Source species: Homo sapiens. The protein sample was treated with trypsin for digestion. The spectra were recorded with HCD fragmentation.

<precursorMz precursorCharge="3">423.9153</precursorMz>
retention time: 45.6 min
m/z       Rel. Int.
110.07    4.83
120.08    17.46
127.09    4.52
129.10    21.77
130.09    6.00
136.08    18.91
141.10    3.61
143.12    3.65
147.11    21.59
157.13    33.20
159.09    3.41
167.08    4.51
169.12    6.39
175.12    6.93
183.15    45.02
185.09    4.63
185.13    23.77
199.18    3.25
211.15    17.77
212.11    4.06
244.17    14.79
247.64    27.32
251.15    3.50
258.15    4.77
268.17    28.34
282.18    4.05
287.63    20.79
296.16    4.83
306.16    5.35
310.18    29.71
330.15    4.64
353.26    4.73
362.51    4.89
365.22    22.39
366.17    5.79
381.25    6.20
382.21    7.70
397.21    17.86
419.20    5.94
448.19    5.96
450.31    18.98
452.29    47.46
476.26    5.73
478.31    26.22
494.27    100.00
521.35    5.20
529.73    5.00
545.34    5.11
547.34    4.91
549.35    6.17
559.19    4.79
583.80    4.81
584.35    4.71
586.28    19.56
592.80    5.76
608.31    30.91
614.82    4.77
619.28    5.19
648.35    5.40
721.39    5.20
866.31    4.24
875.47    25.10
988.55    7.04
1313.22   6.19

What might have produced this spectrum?
1) LAPLGPLNPSYK | 99%

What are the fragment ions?
147.11,y1
310.18,y2
397.21,y3
494.27,y4
247.64,y4++
608.31,y5
721.39,y6
875.47,y8
988.55,y9
185.13,b2
282.18,b3
452.29,b5
549.35,b6
129.10,y1-H2O
130.09,y1-NH3
476.26,y4-H2O
157.13,a2
521.35,a6
167.08,int(PS-H2O)
183.15,int(PL-CO)
185.09,int(PS)
211.15,int(PL)
212.11,int(NP)
268.17,int(PLG)
365.22,int(PLGP)
381.25,int(LGPL)
382.21,int(GPLN)
478.31,int(PLGPL)
136.08,imm Y

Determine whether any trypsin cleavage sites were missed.
Missed cleavages: none.

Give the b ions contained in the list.
b2, b3, b5 and b6.